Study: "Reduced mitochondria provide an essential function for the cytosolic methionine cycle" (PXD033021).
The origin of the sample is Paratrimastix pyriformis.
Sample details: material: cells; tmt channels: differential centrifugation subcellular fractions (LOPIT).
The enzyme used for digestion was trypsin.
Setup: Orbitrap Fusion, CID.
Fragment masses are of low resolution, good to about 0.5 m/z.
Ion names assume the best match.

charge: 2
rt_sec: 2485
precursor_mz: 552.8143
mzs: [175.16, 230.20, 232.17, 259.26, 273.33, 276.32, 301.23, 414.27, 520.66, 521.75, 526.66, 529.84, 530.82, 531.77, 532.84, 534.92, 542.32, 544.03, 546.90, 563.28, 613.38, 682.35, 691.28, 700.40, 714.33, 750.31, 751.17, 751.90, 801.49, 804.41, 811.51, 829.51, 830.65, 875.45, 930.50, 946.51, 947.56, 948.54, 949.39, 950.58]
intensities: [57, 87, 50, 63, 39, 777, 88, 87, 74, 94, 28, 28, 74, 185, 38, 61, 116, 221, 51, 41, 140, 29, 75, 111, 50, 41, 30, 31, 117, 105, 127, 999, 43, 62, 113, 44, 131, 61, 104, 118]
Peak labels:
- 175.16: y1
- 276.32: y2
- 563.28: y5
- 691.28: y6
- 804.41: y7
- 301.23: b1
- 414.27: b2
- 542.32: b3
- 613.38: b4
- 700.40: b5
- 829.51: b6
- 930.50: b7
- 259.26: y2-NH3
- 682.35: b5-H2O
- 811.51: b6-H2O
- 801.49: a6
- 544.03: p-H2O(2+)
- 830.65: b6 M+1
Top candidate: (tmt)-ALQASETR
Estimated probability: 99%
PTMs: a TMT 6/10/11-plex tag on the N-terminus; Mass error: +0.2 ppm; Share of listed intensity explained: 69%; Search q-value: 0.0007; Protein's organism: Paratrimastix pyriformis; Residues the ladder does not order: none